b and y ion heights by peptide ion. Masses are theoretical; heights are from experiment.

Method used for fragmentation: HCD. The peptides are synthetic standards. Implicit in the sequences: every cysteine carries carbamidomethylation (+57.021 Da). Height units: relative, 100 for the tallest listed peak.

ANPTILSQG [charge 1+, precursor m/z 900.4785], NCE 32
-----
186.087, 17 = b2
204.098, 20 = y2
291.130, 31 = y3
384.188, 59 = b4
404.214, 17 = y4
497.272, 100 = b5
610.356, 46 = b6
697.388, 24 = b7
715.398, 48 = y7
-----

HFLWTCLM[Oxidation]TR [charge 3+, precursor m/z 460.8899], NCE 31
-----
175.119, 23 = y1
268.647, 4 = y4^2+
276.167, 32 = y2
285.135, 88 = b2
292.653, 13 = b4^2+
343.176, 3 = b5^2+
348.662, 13 = y5^2+
398.219, 63 = b3
423.202, 66 = y3
536.286, 100 = y4
584.298, 33 = b4
685.346, 11 = b5
696.317, 70 = y5
797.364, 16 = y6
845.376, 8 = b6
958.460, 2 = b7
1096.528, 3 = y8
-----

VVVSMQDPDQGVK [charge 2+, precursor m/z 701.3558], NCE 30
-----
147.113, 13 = y1
199.144, 100 = b2
246.181, 2 = y2
298.213, 14 = b3
303.203, 11 = y3
385.245, 9 = b4
431.261, 22 = y4
443.717, 3 = y8^2+
509.237, 6 = y9^2+
516.285, 1 = b5
546.288, 2 = y5
552.753, 2 = y10^2+
602.287, 3 = y11^2+
643.341, 99 = y6
644.344, 9 = b6
758.368, 36 = y7
759.371, 5 = b7
886.427, 32 = y8
1017.467, 25 = y9
1104.499, 81 = y10
1203.567, 50 = y11
-----

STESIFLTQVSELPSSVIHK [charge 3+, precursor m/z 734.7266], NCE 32
-----
147.113, 5 = y1
189.087, 44 = b2
284.172, 38 = y2
318.130, 13 = b3
384.224, 25 = y7^2+
397.256, 20 = y3
405.162, 17 = b4
440.766, 5 = y8^2+
496.324, 4 = y4
518.246, 5 = b5
548.803, 2 = y10^2+
583.356, 6 = y5
598.338, 2 = y11^2+
662.367, 2 = y12^2+
665.314, 4 = b6
670.388, 9 = y6
712.891, 6 = y13^2+
767.441, 100 = y7
769.433, 8 = y14^2+
778.398, 2 = b7
842.967, 6 = y15^2+
879.446, 1 = b8
880.525, 18 = y8
899.509, 1 = y16^2+
943.025, 2 = y17^2+
1007.546, 3 = y18^2+
1009.568, 10 = y9
1096.600, 44 = y10
1106.573, 2 = b10
1195.668, 18 = y11
1323.727, 4 = y12
1424.774, 7 = y13
1537.858, 1 = y14
-----

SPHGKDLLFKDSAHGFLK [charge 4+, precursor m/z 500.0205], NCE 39
-----
147.113, 100 = y1
185.092, 43 = b2
201.120, 36 = y5^3+
204.136, 2 = y3^2+
260.197, 44 = y2
311.651, 8 = b6^2+
322.151, 22 = b3
334.850, 1 = y9^3+
336.695, 5 = y6^2+
368.193, 10 = b7^2+
379.172, 4 = b4
380.211, 10 = y7^2+
383.873, 5 = y10^3+
407.265, 12 = y3
421.568, 4 = y11^3+
424.735, 3 = b8^2+
437.725, 13 = y8^2+
459.263, 4 = y12^3+
464.287, 61 = y4
501.772, 36 = y9^2+
507.267, 3 = b5
511.932, 4 = b14^3+
530.939, 4 = b15^3+
559.310, 6 = y15^3+
575.306, 27 = y10^2+
601.346, 30 = y5
604.997, 3 = y16^3+
622.294, 13 = b6
631.848, 5 = y11^2+
672.383, 11 = y6
688.390, 3 = y12^2+
735.378, 11 = b7
745.904, 3 = y13^2+
759.415, 19 = y7
838.462, 4 = y15^2+
848.462, 4 = b8
874.442, 51 = y8
1002.537, 12 = y9
1149.605, 4 = y10
-----

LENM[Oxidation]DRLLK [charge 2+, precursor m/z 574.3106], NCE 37
-----
147.113, 100 = y1
243.134, 97 = b2
260.197, 27 = y2
265.195, 2 = y4^2+
357.177, 17 = b3
373.281, 8 = y3
388.174, 15 = b6^2+
396.226, 5 = y6^2+
453.247, 31 = y7^2+
517.769, 20 = y8^2+
529.382, 53 = y4
619.239, 2 = b5
644.409, 41 = y5
775.340, 34 = b6
791.444, 19 = y6
888.424, 39 = b7
905.487, 64 = y7
1001.508, 12 = b8
1034.530, 24 = y8
-----

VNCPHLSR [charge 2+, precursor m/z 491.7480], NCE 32
-----
175.119, 6 = y1
214.119, 26 = b2
256.651, 16 = y4^2+
262.151, 11 = y2
305.177, 13 = y5^2+
374.149, 11 = b3
375.235, 13 = y3
385.192, 17 = y6^2+
442.214, 19 = y7^2+
512.294, 15 = y4
608.261, 2 = b5
609.347, 100 = y5
769.377, 34 = y6
883.420, 15 = y7
-----

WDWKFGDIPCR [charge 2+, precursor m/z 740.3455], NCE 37
-----
175.119, 22 = y1
302.114, 24 = b2
335.150, 3 = y2
432.202, 31 = y3
488.193, 3 = b3
496.753, 9 = y8^2+
545.286, 97 = y4
616.288, 3 = b4
660.313, 7 = y5
717.335, 41 = y6
763.356, 3 = b5
864.403, 100 = y7
992.498, 27 = y8
1178.578, 11 = y9
1293.604, 3 = y10
1305.572, 3 = b10
-----

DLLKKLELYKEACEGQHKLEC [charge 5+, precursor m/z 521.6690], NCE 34
-----
179.048, 100 = y1
229.118, 36 = b2
308.091, 5 = y2
342.202, 4 = b3
343.668, 11 = y5^2+
420.763, 2 = b7^2+
421.175, 1 = y3
436.208, 9 = y7^2+
458.606, 2 = b11^3+
477.305, 1 = b8^2+
482.285, 1 = b12^3+
496.891, 5 = y12^3+
500.729, 3 = y8^2+
549.270, 17 = y4
551.245, 5 = y13^3+
578.643, 2 = b14^3+
580.745, 8 = y9^2+
588.940, 8 = y14^3+
598.392, 4 = b5
616.263, 12 = y10^2+
622.884, 4 = b10^2+
631.954, 3 = y15^3+
669.648, 5 = y16^3+
680.785, 14 = y11^2+
686.023, 4 = b17^3+
686.329, 17 = y5
712.347, 15 = y17^3+
728.721, 2 = b18^3+
744.832, 9 = y12^2+
755.045, 4 = y18^3+
826.364, 5 = y13^2+
840.519, 2 = b7
871.409, 4 = y7
882.906, 2 = y14^2+
947.427, 2 = y15^2+
960.001, 2 = b16^2+
1000.452, 2 = y8
1003.969, 3 = y16^2+
1116.666, 2 = b9
-----

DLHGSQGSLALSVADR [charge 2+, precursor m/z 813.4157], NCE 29
-----
175.119, 12 = y1
290.146, 2 = y2
361.183, 6 = y3
366.177, 38 = b3
423.199, 11 = b4
460.251, 3 = y4
510.231, 9 = b5
547.283, 10 = y5
638.289, 7 = b6
660.367, 8 = y6
695.311, 4 = b7
699.360, 100 = y14^2+
731.405, 11 = y7
755.902, 17 = y15^2+
782.343, 3 = b8
844.489, 5 = y8
895.427, 4 = b9
931.521, 6 = y9
966.464, 6 = b10
988.542, 24 = y10
1079.548, 6 = b11
1116.601, 14 = y11
1166.580, 2 = b12
1203.633, 17 = y12
1260.654, 60 = y13
1265.648, 2 = b13
1397.713, 2 = y14
1451.713, 2 = b15
-----

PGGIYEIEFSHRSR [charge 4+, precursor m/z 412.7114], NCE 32
-----
155.081, 7 = b2
175.119, 7 = y1
212.103, 32 = b3
262.151, 5 = y2
278.159, 5 = y4^2+
321.675, 12 = y5^2+
325.187, 40 = b4
395.209, 54 = y6^2+
459.731, 100 = y7^2+
488.250, 21 = b5
516.273, 65 = y8^2+
580.794, 16 = y9^2+
617.293, 17 = b6
642.343, 3 = y5
662.326, 3 = y10^2+
730.377, 2 = b7
-----

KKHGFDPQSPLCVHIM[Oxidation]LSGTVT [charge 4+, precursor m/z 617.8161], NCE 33
-----
110.071, 13 = immonium H
120.066, 100 = y1
129.102, 43 = b2^2+
219.134, 10 = y2
257.197, 8 = b2
357.190, 7 = b6^2+
394.256, 5 = b3
405.716, 2 = b7^2+
469.746, 24 = b8^2+
513.262, 35 = b9^2+
561.788, 4 = b10^2+
598.346, 3 = b5
618.330, 29 = b11^2+
631.315, 6 = b16^3+
669.010, 4 = b17^3+
698.346, 9 = b12^2+
713.373, 52 = b6
717.028, 3 = b19^3+
747.880, 4 = b13^2+
816.409, 5 = b14^2+
837.439, 3 = y8
872.951, 5 = b15^2+
938.484, 8 = b8
946.469, 8 = b16^2+
1025.516, 9 = b9
1046.527, 4 = b18^2+
1075.038, 4 = b19^2+
1125.562, 6 = b20^2+
-----

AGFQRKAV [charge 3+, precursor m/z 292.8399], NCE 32
-----
118.086, 33 = y1
129.066, 13 = b2
189.123, 14 = y2
276.134, 7 = b3
317.218, 11 = y3
344.698, 26 = b6^2+
374.727, 8 = y6^2+
403.238, 13 = y7^2+
473.319, 27 = y4
601.378, 100 = y5
688.389, 8 = b6
-----

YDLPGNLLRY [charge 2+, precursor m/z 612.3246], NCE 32
-----
182.081, 17 = y1
279.098, 41 = b2
338.182, 3 = y2
392.182, 4 = b3
416.737, 34 = y7^2+
451.266, 7 = y3
473.279, 6 = y8^2+
564.350, 2 = y4
678.393, 6 = y5
735.415, 24 = y6
832.468, 100 = y7
945.552, 8 = y8
1060.579, 5 = y9
-----